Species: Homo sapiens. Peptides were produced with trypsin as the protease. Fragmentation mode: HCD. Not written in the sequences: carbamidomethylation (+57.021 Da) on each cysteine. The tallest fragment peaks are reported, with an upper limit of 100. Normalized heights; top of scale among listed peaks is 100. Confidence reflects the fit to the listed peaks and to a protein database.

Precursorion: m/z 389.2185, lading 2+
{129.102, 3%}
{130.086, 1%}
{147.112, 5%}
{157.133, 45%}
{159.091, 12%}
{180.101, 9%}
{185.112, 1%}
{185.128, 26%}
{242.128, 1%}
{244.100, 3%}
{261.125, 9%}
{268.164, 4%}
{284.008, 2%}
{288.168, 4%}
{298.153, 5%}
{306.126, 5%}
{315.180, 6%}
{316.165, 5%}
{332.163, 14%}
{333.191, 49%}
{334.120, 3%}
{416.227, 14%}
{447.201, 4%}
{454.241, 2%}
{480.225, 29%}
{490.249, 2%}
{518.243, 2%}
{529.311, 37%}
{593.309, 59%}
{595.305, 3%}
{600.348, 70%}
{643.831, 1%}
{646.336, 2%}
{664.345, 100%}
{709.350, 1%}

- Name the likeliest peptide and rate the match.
  1. IALM[+15.9949]WK (99%)

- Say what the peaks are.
  y1 147.112 | y2 333.191 | y3 480.225 | y4 593.309 | y5 664.345 | b2 185.128 | y1-H2O 129.102 | y1-NH3 130.086 | y2-H2O 315.180 | y2-NH3 316.165 | y3-CH4SO 416.227 | y4-CH4SO 529.311 | y5-CH4SO 600.348 | a2 157.133 | int(LM[+15.9949]) 261.125 | int(M[+15.9949]W-CO) 306.126 | int(ALM[+15.9949]) 332.163 | int(M[+15.9949]W) 334.120 | int(LM[+15.9949]W) 447.201 | int(ALM[+15.9949]W) 518.243 | immonium W 159.091

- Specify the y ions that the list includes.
  y1, y2, y3, y4 and y5.

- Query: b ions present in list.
  b2.